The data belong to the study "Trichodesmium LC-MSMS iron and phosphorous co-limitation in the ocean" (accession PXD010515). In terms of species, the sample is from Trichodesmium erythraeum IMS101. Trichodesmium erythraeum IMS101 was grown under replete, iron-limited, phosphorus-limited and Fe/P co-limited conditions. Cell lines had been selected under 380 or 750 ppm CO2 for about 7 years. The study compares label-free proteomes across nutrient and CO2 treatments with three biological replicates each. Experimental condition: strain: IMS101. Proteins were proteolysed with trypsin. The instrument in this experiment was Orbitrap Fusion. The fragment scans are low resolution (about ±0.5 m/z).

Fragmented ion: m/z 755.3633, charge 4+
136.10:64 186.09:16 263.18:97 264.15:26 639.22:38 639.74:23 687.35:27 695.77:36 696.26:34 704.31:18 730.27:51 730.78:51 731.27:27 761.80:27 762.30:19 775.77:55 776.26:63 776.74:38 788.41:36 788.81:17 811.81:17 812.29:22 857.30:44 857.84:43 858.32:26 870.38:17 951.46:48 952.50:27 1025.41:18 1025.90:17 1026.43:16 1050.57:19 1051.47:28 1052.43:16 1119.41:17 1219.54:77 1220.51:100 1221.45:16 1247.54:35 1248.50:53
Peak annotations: immonium Y (136.10), b12++ (639.22), y6 (687.35), b13++ (695.77), b14++ (776.26), y7 (788.41), b15++ (857.30), y8 (951.46), y8 isotope (952.50), b19-H2O++ (1025.41), y9 (1050.57)
Peptide: GSHSM[+15.9949]SGYHSTELC[+57.0215]YLAAVYTNLLVTK
How sure: fairly high
Runners-up: none in contention
Error: -0.7 ppm
Matched intensity: 30%
Backbone bonds with an ion: 8 of 26
Taxon: Trichodesmium erythraeum
Observed mass: 3017.424 Da